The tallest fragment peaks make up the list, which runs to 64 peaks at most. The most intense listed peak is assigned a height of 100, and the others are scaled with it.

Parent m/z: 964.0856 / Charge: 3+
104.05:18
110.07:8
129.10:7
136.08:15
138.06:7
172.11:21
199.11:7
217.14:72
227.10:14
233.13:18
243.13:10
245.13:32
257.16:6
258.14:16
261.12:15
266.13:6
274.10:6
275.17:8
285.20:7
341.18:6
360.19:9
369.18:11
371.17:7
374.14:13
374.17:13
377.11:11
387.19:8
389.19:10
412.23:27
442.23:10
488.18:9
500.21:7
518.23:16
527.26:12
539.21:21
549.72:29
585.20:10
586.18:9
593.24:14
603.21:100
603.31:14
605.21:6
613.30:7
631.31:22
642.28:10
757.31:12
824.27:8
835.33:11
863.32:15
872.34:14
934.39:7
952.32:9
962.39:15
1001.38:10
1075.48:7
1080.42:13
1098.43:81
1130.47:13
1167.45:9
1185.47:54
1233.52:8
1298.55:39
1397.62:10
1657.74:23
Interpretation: MLESGLPEM[Oxidation]NDPYVLSPEDDDDHQK
Confidence: 99%
Calculated monoisotopic mass: 2889.2321 Da | Precursor error: +1.0 ppm | Backbone bonds with an ion: 16 of 24 | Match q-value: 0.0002 | Source protein: Zinc finger protein 384 (ZNF384, Q8TF68) | Precursor neutral mass: 2889.235 Da
What each peak is:
104.05:18 <imm(M)>
110.07:8 <imm(H)>
129.10:7 <y1-H2O>
136.08:15 <imm(Y)>
138.06:7 <n/a>
172.11:21 <n/a>
199.11:7 <internal-PE-CO>
217.14:72 <a2>
227.10:14 <internal-PE>
233.13:18 <internal-PY-CO>
243.13:10 <internal-LE>
245.13:32 <b2>
257.16:6 <y2-H2O>
258.14:16 <y2-NH3>
261.12:15 <internal-PY>
266.13:6 <internal-HQ>
274.10:6 <internal-ESG>
275.17:8 <y2>
285.20:7 <n/a>
341.18:6 <n/a>
360.19:9 <internal-PYV>
369.18:11 <n/a>
371.17:7 <n/a>
374.14:13 <internal-PEM[Oxidation]>
374.17:13 <b3>
377.11:11 <internal-M[Oxidation]ND>
387.19:8 <internal-LESG>
389.19:10 <n/a>
412.23:27 <y3>
442.23:10 <n/a>
488.18:9 <n/a>
500.21:7 <n/a>
518.23:16 <b5>
527.26:12 <y4>
539.21:21 <n/a>
549.72:29 <y9²⁺>
585.20:10 <n/a>
586.18:9 <n/a>
593.24:14 <y10²⁺>
603.21:100 <internal-PEM[Oxidation]ND>
603.31:14 <a6>
605.21:6 <n/a>
613.30:7 <b6-H2O>
631.31:22 <b6>
642.28:10 <y5>
757.31:12 <y6>
824.27:8 <n/a>
835.33:11 <n/a>
863.32:15 <n/a>
872.34:14 <y7>
934.39:7 <n/a>
952.32:9 <n/a>
962.39:15 <n/a>
1001.38:10 <y8>
1075.48:7 <n/a>
1080.42:13 <y9-H2O>
1098.43:81 <y9>
1130.47:13 <y19²⁺>
1167.45:9 <y10-H2O>
1185.47:54 <y10>
1233.52:8 <b11>
1298.55:39 <y11>
1397.62:10 <y12>
1657.74:23 <y14>

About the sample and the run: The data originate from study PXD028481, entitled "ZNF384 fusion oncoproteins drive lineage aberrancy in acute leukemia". The sample under study is from Homo sapiens. Recorded for this sample: extract: RIME chromatin immunoprecipitation. Proteins were cut into peptides with trypsin. Spectra from Q Exactive, fragmentation method HCD.